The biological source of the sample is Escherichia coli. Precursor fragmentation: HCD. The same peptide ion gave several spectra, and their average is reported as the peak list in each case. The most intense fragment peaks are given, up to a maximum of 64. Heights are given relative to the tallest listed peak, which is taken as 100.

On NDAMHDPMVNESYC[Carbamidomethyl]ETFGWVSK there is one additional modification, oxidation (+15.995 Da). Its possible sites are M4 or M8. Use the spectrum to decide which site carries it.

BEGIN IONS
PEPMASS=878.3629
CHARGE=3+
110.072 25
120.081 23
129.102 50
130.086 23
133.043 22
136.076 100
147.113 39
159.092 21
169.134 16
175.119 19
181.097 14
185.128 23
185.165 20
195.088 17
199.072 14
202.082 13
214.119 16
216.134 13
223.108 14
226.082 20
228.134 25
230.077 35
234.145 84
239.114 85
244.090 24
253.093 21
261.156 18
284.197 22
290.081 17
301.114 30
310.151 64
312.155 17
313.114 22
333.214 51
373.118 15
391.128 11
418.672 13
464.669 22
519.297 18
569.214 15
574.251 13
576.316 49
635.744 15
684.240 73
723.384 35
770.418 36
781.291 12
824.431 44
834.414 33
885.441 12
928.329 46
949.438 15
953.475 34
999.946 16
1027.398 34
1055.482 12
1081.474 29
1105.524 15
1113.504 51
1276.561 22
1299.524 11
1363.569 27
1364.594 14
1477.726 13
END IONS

Modification site M8, peptide NDAMHDPM[Oxidation]VNESYC[Carbamidomethyl]ETFGWVSK. M8 fits b5 at 569.214, b6 at 684.240 and b7 at 781.291; the alternative, M4, fails to.

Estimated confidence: 0.99
Peaks accounted for:
110.072,immonium H
120.081,immonium F
129.102,y1-H2O
130.086,y1-NH3
133.043,immonium C(cam)
136.076,immonium Y
147.113,y1
159.092,immonium W
202.082,a2
214.119,int(VN)
216.134,y2-H2O
226.082,int(NE-H2O)
230.077,b2
234.145,y2
244.090,int(NE)
253.093,int(HD)
290.081,int(C[Carbamidomethyl]E)
301.114,b3
333.214,y3
373.118,int(C[Carbamidomethyl]ET-H2O)
391.128,int(C[Carbamidomethyl]ET)
464.669,b8 2+
519.297,y4
569.214,b5
576.316,y5
635.744,b11 2+
684.240,b6
723.384,y6
781.291,b7
824.431,y7
928.329,b8
953.475,y8
1027.398,b9
1113.504,y9
1276.561,y10